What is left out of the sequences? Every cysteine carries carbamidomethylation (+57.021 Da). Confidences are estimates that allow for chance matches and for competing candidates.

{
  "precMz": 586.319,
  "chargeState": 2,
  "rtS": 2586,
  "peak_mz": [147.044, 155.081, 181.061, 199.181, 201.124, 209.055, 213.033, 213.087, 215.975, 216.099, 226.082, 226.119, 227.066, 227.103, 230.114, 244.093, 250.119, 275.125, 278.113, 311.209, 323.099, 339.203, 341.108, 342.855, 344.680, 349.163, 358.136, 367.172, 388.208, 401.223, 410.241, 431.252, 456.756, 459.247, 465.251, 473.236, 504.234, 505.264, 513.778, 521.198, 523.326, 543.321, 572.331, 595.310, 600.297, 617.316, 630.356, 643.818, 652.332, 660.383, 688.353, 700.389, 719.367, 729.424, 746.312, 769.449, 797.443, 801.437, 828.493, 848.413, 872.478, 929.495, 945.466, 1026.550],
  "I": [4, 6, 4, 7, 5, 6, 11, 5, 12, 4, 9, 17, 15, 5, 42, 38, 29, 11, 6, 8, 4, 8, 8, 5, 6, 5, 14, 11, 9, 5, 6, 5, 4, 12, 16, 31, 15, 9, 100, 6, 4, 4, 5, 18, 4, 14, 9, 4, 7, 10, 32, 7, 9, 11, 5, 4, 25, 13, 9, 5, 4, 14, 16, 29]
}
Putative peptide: LLPEQESLSR - 0.90
Modifications: none | Theoretical neutral mass: 1170.6245 Da | Intensity explained: 9% | Bonds covered: 3 of 9 | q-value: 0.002 | Taxon: Bos taurus | Order taken from the database: Q5-R10
Marked peaks:
| m/z | ion |
|---|---|
| 719.367 | y6 |
| 848.413 | y7 |
| 945.466 | y8 |
| 473.236 | y8++ |
| 199.181 | a2 |
Looks chimeric with: ASSVVVSGTPIR [z=2] - y5 543.321, y6 630.356, y7 729.424, y8 828.493

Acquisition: The sample analysed here came from Bos taurus. Sample conditions: material: testes parenchyma. Enzymatic digestion was performed using trypsin. The measurements used Q Exactive as the mass spectrometer and HCD for fragmentation.